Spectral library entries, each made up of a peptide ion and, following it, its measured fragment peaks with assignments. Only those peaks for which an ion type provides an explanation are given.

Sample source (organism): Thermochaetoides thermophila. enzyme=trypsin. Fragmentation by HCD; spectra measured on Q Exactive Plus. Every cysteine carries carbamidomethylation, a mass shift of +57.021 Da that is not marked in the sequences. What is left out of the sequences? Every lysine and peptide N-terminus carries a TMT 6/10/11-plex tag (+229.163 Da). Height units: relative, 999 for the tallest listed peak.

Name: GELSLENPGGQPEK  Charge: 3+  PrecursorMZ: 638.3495
102.055 27 imm(E)
155.081 65 internal-PG
186.087 21 internal-GQ
199.107 22 internal-PE-CO
212.103 80 internal-NP
227.102 17 internal-PE
230.170 290 whole tag
244.092 20 internal-EN
301.688 193 y3²⁺
340.160 205 internal-PGGQ
356.713 51 y4-H2O²⁺
376.275 292 y1
416.233 65 b2
462.753 32 y7-NH3²⁺
471.265 104 y7²⁺
487.307 31 y2-H2O
505.318 141 y2
529.318 74 b3
584.361 29 y3-H2O
598.338 65 b4-H2O
602.370 999 y3
616.349 246 b4
632.342 33 precursor-H2O³⁺
632.668 36 precursor-NH3³⁺
701.440 52 a5
711.422 39 b5-H2O
713.404 42 y4-NH3
729.434 182 b5
787.452 94 y5
827.444 39 y6-NH3
830.486 54 a6
844.472 85 y6
858.476 406 b6
924.498 21 y7-NH3
941.524 89 y7
944.524 73 a7
954.509 34 b7-H2O
955.492 61 b7-NH3
972.518 529 b7
1126.597 18 b9
1183.610 34 b10
1311.669 20 b11
Probability: 99%